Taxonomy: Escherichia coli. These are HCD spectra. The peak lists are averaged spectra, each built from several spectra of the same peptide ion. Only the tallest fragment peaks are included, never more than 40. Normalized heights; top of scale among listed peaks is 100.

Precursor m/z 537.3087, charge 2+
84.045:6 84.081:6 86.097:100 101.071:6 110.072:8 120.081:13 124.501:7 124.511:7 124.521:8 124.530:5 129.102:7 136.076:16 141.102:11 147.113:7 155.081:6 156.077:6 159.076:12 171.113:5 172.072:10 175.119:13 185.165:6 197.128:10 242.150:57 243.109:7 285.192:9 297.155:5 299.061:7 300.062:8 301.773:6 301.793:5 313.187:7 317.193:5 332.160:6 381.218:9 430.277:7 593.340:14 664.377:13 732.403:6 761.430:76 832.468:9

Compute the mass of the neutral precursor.
It comes to 1072.603 Da, via (m/z − 1.00728) × 2.

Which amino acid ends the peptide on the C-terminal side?
R, that is, arginine.

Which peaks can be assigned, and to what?
175.12 y1 +R | 317.19 y3 +AA | 430.28 y4 +L | 593.34 y5 +Y | 664.38 y6 +A | 761.43 y7 +P | 381.22 y7++ | 832.47 y8 +A | 242.15 b3 +AGL | 313.19 b4 +A | 101.07 a2 | 285.19 a4 | 171.11 int(GL) | 332.16 int(PAY) | 86.10 immonium L/I | 136.08 immonium Y

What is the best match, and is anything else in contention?
  AGLAPAYLAAR	0.99

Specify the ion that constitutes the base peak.
For m/z 86.097, the assignment is immonium L/I: the immonium ion of leucine or isoleucine.